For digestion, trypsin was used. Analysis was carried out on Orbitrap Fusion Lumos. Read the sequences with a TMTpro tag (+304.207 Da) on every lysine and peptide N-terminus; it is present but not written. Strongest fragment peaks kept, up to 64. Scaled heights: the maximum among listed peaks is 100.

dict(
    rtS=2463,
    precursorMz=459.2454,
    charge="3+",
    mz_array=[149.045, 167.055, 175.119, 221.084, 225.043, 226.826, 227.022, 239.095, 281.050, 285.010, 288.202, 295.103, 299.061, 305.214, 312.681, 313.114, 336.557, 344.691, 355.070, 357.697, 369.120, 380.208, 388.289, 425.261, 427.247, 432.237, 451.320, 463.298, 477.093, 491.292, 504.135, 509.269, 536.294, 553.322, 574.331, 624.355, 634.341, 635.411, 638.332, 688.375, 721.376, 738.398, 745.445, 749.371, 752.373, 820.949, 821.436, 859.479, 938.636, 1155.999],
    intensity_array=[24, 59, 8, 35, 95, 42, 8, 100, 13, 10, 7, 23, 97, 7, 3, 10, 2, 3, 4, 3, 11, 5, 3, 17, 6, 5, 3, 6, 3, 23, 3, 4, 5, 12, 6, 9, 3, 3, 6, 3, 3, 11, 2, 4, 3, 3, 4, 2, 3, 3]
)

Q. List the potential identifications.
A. WM(+15.99)NAQHLR [99%]

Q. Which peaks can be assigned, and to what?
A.
| m/z | ion |
|---|---|
| 175.119 | y1 |
| 288.202 | y2 |
| 305.214 | whole tag |
| 312.681 | y5^2 |
| 425.261 | y3 |
| 463.298 | a1 |
| 491.292 | b1 |
| 536.294 | y4-NH3 |
| 553.322 | y4 |
| 574.331 | b2-CH4SO |
| 624.355 | y5 |
| 638.332 | b2 |
| 688.375 | b3-CH4SO |
| 721.376 | y6-NH3 |
| 738.398 | y6 |
| 752.373 | b3 |
| 821.436 | y7-CH4SO |

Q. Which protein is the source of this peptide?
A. Glutamate--tRNA ligase (gltX, Q6MKR6), residues 328 to 335.